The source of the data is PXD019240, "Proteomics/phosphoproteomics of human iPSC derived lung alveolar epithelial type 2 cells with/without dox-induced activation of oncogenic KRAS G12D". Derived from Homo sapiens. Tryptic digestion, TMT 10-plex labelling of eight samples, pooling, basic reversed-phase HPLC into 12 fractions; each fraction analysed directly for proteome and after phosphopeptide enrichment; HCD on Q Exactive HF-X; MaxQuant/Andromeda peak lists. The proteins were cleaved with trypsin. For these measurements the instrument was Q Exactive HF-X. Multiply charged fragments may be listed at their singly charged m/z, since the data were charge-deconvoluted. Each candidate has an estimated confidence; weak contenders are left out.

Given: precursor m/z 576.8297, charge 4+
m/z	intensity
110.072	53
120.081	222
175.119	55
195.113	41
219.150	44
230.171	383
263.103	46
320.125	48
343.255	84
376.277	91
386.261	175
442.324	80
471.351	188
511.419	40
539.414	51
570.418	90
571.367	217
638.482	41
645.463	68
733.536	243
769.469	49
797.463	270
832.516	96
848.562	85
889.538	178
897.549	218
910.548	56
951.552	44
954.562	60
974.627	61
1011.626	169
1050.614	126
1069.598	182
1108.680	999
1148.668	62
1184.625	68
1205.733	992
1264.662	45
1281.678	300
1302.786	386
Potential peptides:
  (tmt)-IVEPEILPDGDHDLK(tmt)R [99%]
Mods: a TMT 6/10/11-plex tag on the N-terminus and a TMT 6/10/11-plex tag on K15
Elemental formula: C97[13C]8H172N24[15N]2O31
Calculated mass: 2303.2891 Da
Precursor error: +0.3 ppm
Intensity explained: 32%
Backbone bonds with an ion: 11 of 15
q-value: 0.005
Order taken from the database: P4-E5, G10-D11, H12-D13, L14-K15
Assignments: 230.171: whole tag, 1281.678: y9, 797.463: b5, 897.549: y5, 571.367: b3, 1069.598: y7, 343.255: b1, 442.324: b2, 645.463: y3, 1184.625: y8, 910.548: b6, 175.119: y1, 110.072: Imm-H, 769.469: a5, 1264.662: y9-NH3